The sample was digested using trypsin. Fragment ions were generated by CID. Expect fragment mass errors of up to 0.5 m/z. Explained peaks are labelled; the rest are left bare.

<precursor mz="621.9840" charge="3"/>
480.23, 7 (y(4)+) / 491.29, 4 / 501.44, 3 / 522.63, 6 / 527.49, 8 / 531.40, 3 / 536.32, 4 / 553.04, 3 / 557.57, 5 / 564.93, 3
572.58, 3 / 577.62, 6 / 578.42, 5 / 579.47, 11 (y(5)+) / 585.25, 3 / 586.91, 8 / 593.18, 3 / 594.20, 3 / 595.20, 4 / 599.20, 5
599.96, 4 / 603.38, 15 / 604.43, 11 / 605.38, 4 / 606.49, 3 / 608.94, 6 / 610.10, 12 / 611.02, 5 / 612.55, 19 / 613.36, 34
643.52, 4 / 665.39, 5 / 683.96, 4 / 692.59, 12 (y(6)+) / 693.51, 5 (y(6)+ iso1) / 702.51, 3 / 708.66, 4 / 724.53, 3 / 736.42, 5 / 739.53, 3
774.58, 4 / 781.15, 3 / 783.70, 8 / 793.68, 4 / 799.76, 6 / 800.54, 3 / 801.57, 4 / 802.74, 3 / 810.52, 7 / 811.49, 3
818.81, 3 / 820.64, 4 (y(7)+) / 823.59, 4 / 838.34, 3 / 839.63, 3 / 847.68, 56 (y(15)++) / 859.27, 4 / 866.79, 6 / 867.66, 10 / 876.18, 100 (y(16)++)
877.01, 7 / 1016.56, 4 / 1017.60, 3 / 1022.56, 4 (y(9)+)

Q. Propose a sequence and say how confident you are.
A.
- IGGAYHGWSDQLVYGLK (high)

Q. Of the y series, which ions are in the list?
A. y4, y5, y6, y7, y9, y15 and y16.

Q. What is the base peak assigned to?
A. Peak at m/z 876.18, assigned y(16)++: the last 16 residues (GGAYHGWSDQLVYGLK), charge 2+.

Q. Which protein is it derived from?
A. Glutamate-1-semialdehyde 2,1-aminomutase (SAMN02745229_03353, A0A1M6CLG4, Butyrivibrio fibrisolvens), residues 182 to 198.

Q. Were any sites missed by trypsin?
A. Missed cleavages: none.